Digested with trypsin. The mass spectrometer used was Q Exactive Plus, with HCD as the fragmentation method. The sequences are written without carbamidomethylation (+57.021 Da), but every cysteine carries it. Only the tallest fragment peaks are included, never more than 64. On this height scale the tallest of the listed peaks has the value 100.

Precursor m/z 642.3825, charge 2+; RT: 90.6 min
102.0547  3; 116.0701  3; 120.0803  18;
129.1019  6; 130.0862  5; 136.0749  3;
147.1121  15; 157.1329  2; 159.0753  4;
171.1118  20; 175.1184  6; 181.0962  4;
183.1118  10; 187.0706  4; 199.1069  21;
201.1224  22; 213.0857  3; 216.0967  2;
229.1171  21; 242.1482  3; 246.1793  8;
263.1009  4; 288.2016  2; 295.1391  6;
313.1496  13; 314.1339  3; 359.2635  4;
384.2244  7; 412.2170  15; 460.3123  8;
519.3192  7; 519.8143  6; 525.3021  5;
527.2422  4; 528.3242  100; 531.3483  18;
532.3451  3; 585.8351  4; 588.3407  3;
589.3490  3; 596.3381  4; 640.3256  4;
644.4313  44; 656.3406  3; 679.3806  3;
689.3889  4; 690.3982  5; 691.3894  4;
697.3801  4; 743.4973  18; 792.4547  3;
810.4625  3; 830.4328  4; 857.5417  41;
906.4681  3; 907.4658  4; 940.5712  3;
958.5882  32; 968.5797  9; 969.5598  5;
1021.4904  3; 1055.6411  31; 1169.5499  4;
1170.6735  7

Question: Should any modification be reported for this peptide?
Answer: Nope.

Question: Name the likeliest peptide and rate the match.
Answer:
- IDPTNVIATLVK, probability 99%

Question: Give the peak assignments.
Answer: y1-H2O (129.10), y1-NH3 (130.09), y1 (147.11), PT-CO internal (171.11), PT-H2O internal (181.10), PT internal (199.11), a2 (201.12), DP internal (213.09), TN internal (216.10), b2 (229.12), y2 (246.18), PTN-H2O internal (295.14), PTN internal (313.15), DPT internal (314.13), y3 (359.26), PTNV internal (412.22), y4 (460.31), y10-H2O 2+ (519.32), y10-NH3 2+ (519.81), PTNVI internal (525.30), y10 2+ (528.32), y5 (531.35), y11 2+ (585.84), PTNVIA internal (596.34), b6 (640.33), y6 (644.43), y7 (743.50), y8 (857.54), y9-H2O (940.57), y9 (958.59), y10 (1055.64), y11 (1170.67)

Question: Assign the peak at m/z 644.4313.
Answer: m/z: 644.4313 | Ion: y6 | Description: the last 6 residues (IATLVK), charge 1+